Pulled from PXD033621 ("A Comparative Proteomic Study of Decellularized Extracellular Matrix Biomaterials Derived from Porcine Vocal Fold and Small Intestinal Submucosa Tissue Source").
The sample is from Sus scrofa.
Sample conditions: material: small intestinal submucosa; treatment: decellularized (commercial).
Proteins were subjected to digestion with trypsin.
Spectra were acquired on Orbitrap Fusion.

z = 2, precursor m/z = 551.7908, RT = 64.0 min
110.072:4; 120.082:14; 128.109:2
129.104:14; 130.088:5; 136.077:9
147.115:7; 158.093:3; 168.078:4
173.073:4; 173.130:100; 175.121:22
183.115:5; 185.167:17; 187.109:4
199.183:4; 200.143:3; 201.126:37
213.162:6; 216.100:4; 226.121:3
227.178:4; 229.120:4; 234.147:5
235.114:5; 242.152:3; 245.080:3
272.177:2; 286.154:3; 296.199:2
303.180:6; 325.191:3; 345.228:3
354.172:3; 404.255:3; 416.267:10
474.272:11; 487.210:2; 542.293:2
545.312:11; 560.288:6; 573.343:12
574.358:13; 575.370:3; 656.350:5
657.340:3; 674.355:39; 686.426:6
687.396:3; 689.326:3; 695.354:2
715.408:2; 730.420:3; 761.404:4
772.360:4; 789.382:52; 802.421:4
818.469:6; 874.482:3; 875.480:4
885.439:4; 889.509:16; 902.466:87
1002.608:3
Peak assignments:
| m/z | ion |
|---|---|
| 175.121 | y1+ +R |
| 303.180 | y2+ +Q |
| 416.267 | y3+ +L |
| 545.312 | y4+ +E |
| 674.355 | y5+ +E |
| 789.382 | y6+ +D |
| 902.466 | y7+ +L |
| 201.126 | b2+ +SI |
| 158.093 | y1-NH3+ |
| 286.154 | y2-NH3+ |
| 656.350 | y5-H2O+ |
| 772.360 | y6-NH3+ |
| 885.439 | y7-NH3+ |
| 183.115 | b2-H2O+ |
| 296.199 | b3-H2O+ |
| 173.130 | a2+ |
| 199.183 | internal IL-CO |
| 227.178 | internal IL |
| 229.120 | internal LD |
| 242.152 | internal LQ |
| 245.080 | internal DE |
| 487.210 | internal LDEE |
Call: SILDEELQR (99%)
PTMs: none
Elemental formula: C46H79N13O18
Monoisotopic mass: 1101.5666 Da
Precursor mass error: +0.4 ppm
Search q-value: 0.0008
Order not shown by the fragments: S1-I2